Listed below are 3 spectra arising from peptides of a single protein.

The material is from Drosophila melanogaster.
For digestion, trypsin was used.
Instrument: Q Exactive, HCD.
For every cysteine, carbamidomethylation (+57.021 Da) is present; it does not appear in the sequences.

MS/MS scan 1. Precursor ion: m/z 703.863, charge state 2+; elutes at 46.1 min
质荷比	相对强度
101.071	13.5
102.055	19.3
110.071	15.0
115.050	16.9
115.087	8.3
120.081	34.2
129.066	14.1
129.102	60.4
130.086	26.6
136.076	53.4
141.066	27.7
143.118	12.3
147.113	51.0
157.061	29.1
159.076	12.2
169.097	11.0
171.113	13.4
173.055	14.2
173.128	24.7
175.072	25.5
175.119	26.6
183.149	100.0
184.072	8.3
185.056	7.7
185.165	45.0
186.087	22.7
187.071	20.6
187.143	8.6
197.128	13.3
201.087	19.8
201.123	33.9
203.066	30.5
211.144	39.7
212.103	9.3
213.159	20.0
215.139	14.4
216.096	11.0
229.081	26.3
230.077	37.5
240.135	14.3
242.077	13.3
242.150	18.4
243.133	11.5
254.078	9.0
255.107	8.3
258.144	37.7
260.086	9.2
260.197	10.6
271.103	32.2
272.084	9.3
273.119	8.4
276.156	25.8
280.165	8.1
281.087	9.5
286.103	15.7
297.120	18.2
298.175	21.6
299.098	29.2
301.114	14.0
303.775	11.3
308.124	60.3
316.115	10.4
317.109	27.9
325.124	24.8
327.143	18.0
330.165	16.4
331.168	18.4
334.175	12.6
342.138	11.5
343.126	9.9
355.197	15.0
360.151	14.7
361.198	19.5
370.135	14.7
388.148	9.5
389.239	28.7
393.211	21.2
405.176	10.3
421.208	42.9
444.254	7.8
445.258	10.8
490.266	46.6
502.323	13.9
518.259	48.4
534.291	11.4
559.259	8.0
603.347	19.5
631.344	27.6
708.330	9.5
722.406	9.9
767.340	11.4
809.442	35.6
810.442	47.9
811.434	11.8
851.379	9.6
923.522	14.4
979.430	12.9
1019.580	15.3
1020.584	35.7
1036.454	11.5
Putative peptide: SDGGAPISGYIIEK 0.99
Peak annotations: immonium E = 102.055 | y1-H2O = 129.102 | y1-NH3 = 130.086 | immonium Y = 136.076 | y1 = 147.113 | a2 = 175.072 | b2-H2O = 185.056 | internal GGA = 186.087 | b2 = 203.066 | internal DGG = 230.077 | b3-H2O = 242.077 | y2-H2O = 258.144 | b3 = 260.086 | y2 = 276.156 | internal PIS-H2O = 280.165 | internal PIS = 298.175 | b4-H2O = 299.098 | internal DGGA = 301.114 | internal SGY = 308.124 | b4 = 317.109 | internal GYI = 334.175 | internal PISG = 355.197 | a5 = 360.151 | b5-H2O = 370.135 | b5 = 388.148 | y3 = 389.239 | internal ISGY = 421.208 | y4 = 502.323 | internal PISGY = 518.259 | internal PISGYI = 631.344 | y6 = 722.406 | y7 = 809.442 | y9 = 1019.580

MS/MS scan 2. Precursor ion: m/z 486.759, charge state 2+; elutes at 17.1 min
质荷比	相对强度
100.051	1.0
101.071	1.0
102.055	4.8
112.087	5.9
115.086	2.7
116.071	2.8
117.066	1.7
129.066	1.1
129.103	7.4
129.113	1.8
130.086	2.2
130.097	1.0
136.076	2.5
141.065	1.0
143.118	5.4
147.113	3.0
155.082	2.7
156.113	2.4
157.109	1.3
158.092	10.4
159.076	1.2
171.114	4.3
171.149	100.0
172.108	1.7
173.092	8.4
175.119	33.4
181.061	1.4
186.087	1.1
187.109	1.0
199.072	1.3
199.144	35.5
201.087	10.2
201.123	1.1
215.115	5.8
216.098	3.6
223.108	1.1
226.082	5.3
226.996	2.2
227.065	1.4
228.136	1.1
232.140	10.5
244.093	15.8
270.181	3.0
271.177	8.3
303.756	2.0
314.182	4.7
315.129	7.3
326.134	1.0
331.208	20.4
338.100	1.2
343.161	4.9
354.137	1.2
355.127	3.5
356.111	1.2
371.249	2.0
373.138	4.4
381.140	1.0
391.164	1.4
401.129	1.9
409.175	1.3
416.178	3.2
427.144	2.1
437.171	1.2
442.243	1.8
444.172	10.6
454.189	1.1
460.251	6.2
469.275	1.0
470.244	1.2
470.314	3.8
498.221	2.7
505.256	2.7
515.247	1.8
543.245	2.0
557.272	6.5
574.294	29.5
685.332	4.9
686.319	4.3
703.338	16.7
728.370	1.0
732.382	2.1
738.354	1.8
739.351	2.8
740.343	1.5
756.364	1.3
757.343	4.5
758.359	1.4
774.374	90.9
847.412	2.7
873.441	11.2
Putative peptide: VVAENEVGR 0.99
Peak annotations: immonium E = 102.055 | immonium R-NH3 = 112.087 | immonium R = 129.113 | internal VA-CO = 143.118 | y1-H2O = 157.109 | y1-NH3 = 158.092 | internal VA = 171.114 | a2 = 171.149 | internal AE-CO = 173.092 | y1 = 175.119 | b2 = 199.144 | internal AE = 201.087 | y2-NH3 = 215.115 | internal EN-CO = 216.098 | internal EN-H2O = 226.082 | y2 = 232.140 | internal EN = 244.093 | b3 = 270.181 | y3-NH3 = 314.182 | internal AEN = 315.129 | y3 = 331.208 | internal NEV = 343.161 | internal ENE-H2O = 355.127 | internal ENE = 373.138 | y4-H2O = 442.243 | internal AENE = 444.172 | y4 = 460.251 | y5-NH3 = 557.272 | y5 = 574.294 | y6-H2O = 685.332 | y6 = 703.338 | y7-H2O = 756.364 | y7-NH3 = 757.343 | y7 = 774.374 | y8 = 873.441

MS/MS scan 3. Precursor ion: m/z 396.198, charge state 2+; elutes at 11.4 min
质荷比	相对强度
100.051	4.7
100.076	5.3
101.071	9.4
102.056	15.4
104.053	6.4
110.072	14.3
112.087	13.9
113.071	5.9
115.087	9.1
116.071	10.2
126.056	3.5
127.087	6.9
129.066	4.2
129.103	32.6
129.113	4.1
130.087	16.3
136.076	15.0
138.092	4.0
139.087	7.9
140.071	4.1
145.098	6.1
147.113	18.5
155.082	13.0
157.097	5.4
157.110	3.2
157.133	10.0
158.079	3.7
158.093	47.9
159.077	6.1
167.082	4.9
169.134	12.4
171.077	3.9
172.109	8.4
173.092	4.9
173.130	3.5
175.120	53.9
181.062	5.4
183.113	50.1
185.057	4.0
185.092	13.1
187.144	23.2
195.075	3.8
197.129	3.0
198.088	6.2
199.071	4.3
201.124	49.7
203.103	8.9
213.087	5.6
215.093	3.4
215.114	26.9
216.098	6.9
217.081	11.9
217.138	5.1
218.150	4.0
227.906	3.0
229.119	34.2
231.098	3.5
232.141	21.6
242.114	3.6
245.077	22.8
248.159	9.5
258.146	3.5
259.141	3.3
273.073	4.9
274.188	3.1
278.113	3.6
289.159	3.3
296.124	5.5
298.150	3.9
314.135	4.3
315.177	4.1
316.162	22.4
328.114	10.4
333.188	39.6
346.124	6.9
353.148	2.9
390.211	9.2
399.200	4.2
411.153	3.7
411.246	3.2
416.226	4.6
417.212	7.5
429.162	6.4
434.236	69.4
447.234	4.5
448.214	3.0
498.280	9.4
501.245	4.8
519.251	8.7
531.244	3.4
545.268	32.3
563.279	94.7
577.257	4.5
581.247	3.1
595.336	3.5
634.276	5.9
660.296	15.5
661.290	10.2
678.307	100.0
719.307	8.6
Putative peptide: LDETTGR 0.99
Peak annotations: immonium E = 102.056 | immonium R-NH3 = 112.087 | immonium R = 129.113 | y1-H2O = 157.110 | y1-NH3 = 158.093 | internal TG = 159.077 | y1 = 175.120 | internal TT-H2O = 185.092 | a2 = 201.124 | internal TT = 203.103 | internal ET-H2O = 213.087 | y2-NH3 = 215.114 | internal DE-CO = 217.081 | b2 = 229.119 | internal ET = 231.098 | y2 = 232.141 | internal DE = 245.077 | y3-H2O = 315.177 | y3-NH3 = 316.162 | internal DET-H2O = 328.114 | y3 = 333.188 | internal DET = 346.124 | y4-H2O = 416.226 | y4-NH3 = 417.212 | y4 = 434.236 | y5-H2O = 545.268 | y5 = 563.279 | y6-H2O = 660.296 | y6 = 678.307

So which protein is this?
Bent, isoform F (bt, D1YSG0).